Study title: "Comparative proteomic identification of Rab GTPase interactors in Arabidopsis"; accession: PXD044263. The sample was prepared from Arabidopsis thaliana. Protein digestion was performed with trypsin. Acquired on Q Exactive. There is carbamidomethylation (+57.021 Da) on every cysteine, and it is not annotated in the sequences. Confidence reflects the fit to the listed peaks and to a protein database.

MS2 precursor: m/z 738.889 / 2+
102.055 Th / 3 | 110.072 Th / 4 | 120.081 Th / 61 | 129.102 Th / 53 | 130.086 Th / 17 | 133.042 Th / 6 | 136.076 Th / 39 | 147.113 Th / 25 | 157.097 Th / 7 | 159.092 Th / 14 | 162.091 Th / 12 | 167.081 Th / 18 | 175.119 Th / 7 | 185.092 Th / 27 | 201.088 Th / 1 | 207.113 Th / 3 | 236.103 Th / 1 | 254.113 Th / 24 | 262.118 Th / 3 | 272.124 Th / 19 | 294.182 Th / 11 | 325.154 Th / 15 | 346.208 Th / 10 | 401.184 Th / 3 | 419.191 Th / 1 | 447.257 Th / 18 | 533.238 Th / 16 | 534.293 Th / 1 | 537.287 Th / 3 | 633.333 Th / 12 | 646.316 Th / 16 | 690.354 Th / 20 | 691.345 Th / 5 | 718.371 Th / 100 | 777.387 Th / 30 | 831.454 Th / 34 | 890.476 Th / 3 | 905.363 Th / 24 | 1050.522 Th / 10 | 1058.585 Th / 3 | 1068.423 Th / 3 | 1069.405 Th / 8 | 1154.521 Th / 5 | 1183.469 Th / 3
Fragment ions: 147.113 [y1 +K]; 346.208 [y4 +GAA]; 447.257 [y5 +T]; 534.293 [y6 +S]; 718.371 [y8 +PS]; 831.454 [y9 +I]; 1058.585 [y11 +NI]; 185.092 [b2 +[Acetyl]-AA]; 272.124 [b3 +S]; 419.191 [b4 +F]; 533.238 [b5 +N]; 646.316 [b6 +I]; 129.102 [y1-H2O]; 130.086 [y1-NH3]; 167.081 [b2-H2O]; 254.113 [b3-H2O]; 401.184 [b4-H2O]; 157.097 [a2]; 262.118 [int. FN]; 120.081 [F immonium]
Likeliest peptide: [Acetyl]-AASFNIIPSSTGAAK
Probability correct: 90%
Alternative assignments: none
Modified residues: acetylation on the N-terminus; Formula: C65H105N17O22; Bond coverage: 10 of 14; Precursor neutral mass: 1475.763 Da; Order taken from the database: A1-A2, P8-S9, G12-A14